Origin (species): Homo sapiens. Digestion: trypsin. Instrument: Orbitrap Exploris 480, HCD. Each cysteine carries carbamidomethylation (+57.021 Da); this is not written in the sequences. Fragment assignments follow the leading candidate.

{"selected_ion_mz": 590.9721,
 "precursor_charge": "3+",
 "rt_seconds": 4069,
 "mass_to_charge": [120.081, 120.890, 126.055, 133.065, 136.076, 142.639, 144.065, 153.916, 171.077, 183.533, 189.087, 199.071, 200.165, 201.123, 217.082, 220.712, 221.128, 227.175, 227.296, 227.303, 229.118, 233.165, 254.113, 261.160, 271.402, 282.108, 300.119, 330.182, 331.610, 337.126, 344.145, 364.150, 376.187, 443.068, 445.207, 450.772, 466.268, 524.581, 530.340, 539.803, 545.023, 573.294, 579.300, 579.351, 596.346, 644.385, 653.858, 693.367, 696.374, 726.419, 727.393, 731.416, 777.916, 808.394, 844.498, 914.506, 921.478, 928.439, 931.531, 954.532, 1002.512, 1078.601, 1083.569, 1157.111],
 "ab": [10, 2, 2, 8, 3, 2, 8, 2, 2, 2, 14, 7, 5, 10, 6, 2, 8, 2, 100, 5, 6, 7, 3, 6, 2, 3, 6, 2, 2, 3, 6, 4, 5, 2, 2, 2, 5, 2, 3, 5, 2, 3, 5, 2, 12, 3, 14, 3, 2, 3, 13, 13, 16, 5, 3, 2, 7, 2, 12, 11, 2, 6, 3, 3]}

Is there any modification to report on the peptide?
The answer is no.

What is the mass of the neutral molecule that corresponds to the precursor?
It is 1769.894 Da, since (m/z − 1.00728) × 3 gives that value.

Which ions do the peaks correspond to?
y4 (530.340), y5 +N (644.385), y6 +S (731.416), y7 +I (844.498), y8 +S (931.531), y8²⁺ (466.268), y9 +F (1078.601), y9²⁺ (539.803), y10²⁺ +L (596.346), y11²⁺ +D (653.858), y12²⁺ +F (727.393), y13²⁺ +T (777.916), b2 +DT (217.082), y8-NH3 (914.506), b2-H2O (199.071), b3-H2O (300.119), a2 (189.087), internal TFD (364.150), internal FDL (376.187), imm F (120.081)

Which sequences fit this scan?
- DTTFDLFSISNINRK, probability 0.99

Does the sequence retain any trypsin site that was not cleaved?
Yes, 1: after R14.

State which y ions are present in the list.
y4, y5, y6, y7, y8, y9, y10, y11, y12 and y13.

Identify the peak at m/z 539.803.
That peak, m/z 539.803, is y9²⁺: the last 9 residues (FSISNINRK), charge 2+.

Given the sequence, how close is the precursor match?
The calculated m/z is 590.9722, so the error is -0.2 ppm.